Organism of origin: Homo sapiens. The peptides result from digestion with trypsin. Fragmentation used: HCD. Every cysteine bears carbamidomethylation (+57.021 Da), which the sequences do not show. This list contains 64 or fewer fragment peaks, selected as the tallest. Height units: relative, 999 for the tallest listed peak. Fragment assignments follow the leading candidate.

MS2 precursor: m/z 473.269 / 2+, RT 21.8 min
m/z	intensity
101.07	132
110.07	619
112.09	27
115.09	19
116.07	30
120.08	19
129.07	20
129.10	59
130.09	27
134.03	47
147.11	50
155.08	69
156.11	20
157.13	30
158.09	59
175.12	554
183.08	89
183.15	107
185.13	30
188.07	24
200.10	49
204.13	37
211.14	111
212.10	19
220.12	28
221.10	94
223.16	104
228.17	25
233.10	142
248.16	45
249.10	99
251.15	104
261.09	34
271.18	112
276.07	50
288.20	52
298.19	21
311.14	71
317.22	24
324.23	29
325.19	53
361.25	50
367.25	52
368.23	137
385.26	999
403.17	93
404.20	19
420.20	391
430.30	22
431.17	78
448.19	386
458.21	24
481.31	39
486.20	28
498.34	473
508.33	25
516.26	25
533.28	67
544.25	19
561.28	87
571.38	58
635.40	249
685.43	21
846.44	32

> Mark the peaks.
| m/z | ion |
|---|---|
| 175.12 | y1 +R |
| 288.20 | y2 +L |
| 385.26 | y3 +P |
| 498.34 | y4 +L |
| 635.40 | y5 +H |
| 183.08 | b2 +[Gln->pyro-Glu]-QA |
| 311.14 | b3 +Q |
| 448.19 | b4 +H |
| 561.28 | b5 +L |
| 158.09 | y1-NH3 |
| 271.18 | y2-NH3 |
| 367.25 | y3-H2O |
| 368.23 | y3-NH3 |
| 481.31 | y4-NH3 |
| 431.17 | b4-NH3 |
| 544.25 | b5-NH3 |
| 155.08 | a2 |
| 420.20 | a4 |
| 533.28 | a5 |
| 183.15 | internal-LP-CO |
| 200.10 | internal-AQ |
| 211.14 | internal-LP |
| 223.16 | internal-HL-CO |
| 251.15 | internal-HL |
| 324.23 | internal-LPL |
| 101.07 | immonium Q |
| 110.07 | immonium H |
| 112.09 | immonium R-NH3 |

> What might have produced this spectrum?
[Gln->pyro-Glu]-QAQHLPLR
Confidence: 99%

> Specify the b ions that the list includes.
b2, b3, b4 and b5.

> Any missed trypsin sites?
No, none.

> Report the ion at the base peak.
mz=385.26; ion=y3; description=the last 3 residues (PLR), charge 1+